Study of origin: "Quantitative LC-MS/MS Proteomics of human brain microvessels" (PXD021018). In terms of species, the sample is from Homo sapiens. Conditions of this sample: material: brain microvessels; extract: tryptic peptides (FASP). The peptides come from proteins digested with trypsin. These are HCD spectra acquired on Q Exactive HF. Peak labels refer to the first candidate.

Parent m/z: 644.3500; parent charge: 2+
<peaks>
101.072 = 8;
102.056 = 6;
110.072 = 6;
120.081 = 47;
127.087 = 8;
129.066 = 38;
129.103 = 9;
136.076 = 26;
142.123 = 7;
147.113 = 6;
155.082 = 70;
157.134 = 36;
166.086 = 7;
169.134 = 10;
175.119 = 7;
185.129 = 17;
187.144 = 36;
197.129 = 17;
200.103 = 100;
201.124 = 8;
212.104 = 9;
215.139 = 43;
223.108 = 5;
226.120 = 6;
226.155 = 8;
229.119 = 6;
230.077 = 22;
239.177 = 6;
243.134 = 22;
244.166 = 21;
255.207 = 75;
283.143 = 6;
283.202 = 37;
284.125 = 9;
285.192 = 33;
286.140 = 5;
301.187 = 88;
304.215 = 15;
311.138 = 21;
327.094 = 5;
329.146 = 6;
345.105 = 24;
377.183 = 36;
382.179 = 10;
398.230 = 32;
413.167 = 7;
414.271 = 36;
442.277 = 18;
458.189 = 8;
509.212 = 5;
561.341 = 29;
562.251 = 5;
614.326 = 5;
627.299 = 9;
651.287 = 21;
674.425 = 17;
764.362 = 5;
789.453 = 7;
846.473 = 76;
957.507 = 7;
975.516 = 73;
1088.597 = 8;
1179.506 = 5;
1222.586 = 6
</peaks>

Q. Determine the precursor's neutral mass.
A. With 1.00728 as the proton mass, (m/z − 1.00728) × 2 = 1286.685 Da.

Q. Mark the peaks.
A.
* 147.113 = y1 +K
* 244.166 = y2 +P
* 301.187 = y3 +G
* 414.271 = y4 +I
* 561.341 = y5 +F
* 674.425 = y6 +I
* 789.453 = y7 +D
* 846.473 = y8 +G
* 975.516 = y9 +E
* 1088.597 = y10 +L
* 129.066 = b2 +AG
* 200.103 = b3 +A
* 129.103 = y1-H2O
* 226.155 = y2-H2O
* 957.507 = y9-H2O
* 101.072 = a2
* 127.087 = internal GP-CO
* 155.082 = internal GP
* 157.134 = internal AL-CO
* 185.129 = internal AL
* 201.124 = internal DI-CO
* 215.139 = internal LE-CO
* 229.119 = internal DI
* 243.134 = internal LE
* 286.140 = internal GDI
* 102.056 = imm(E)
* 120.081 = imm(F)

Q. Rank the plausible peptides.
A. AGALEGDIFIGPK - fairly confident / AGALEGDLFIGPK - doubtful
The sequence fits with Ile and with Leu.

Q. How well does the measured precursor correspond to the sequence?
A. By calculation the m/z is 644.3508, which means an error of -1.2 ppm.

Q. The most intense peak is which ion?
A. m/z 200.103, ion b3, the first 3 residues (AGA), charge 1+.

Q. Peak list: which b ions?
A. b2 and b3.

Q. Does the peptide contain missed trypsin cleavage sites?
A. Zero.